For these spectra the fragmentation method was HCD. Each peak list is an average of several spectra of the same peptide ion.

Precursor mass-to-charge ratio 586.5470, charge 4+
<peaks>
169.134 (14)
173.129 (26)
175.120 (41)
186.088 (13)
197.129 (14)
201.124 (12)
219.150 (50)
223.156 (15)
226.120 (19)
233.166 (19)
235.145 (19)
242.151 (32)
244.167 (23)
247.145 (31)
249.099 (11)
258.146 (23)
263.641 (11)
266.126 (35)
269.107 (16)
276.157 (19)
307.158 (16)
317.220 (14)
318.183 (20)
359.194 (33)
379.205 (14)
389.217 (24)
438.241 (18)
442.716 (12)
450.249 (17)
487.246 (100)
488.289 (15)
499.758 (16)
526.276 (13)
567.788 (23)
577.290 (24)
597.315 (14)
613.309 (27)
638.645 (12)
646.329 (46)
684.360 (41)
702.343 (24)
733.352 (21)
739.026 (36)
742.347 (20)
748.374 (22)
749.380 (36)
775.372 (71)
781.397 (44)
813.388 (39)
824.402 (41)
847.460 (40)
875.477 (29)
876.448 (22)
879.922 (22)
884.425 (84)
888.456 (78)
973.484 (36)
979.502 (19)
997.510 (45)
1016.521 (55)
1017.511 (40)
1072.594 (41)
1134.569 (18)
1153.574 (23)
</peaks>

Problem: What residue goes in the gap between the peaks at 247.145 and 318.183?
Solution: Peak-to-peak difference 71.038; matches alanine (A), residue mass 71.037.

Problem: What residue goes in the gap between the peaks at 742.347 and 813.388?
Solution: The gap amounts to 71.041; the matching residue is alanine (A) at residue mass 71.037.

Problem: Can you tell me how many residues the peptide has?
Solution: Its length is 21 residues.

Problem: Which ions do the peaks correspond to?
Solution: 175.120 y1 +R | 389.217 y3 +VD | 526.276 y4 +H | 263.641 y4²⁺ | 613.309 y5 +S | 307.158 y5²⁺ | 742.347 y6 +E | 813.388 y7 +A | 884.425 y8 +A | 442.716 y8²⁺ | 997.510 y9 +L | 1134.569 y10 +H | 567.788 y10²⁺ | 824.402 y15²⁺ | 247.145 b2 +VF | 318.183 b3 +A | 979.502 b9 | 879.922 y16-NH3²⁺ | 219.150 a2 | 379.205 internal LHQ | 450.249 internal ALHQ

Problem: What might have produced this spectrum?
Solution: VFALHQPDAVMHLAAESHVDR (very high)

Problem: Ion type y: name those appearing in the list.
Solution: y1, y3, y4, y5, y6, y7, y8, y9, y10 and y15.

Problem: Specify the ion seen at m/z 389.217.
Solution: The signal at m/z 389.217 is annotated y3: the last 3 residues (VDR), charge 1+.

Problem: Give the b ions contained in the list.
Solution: b2, b3 and b9.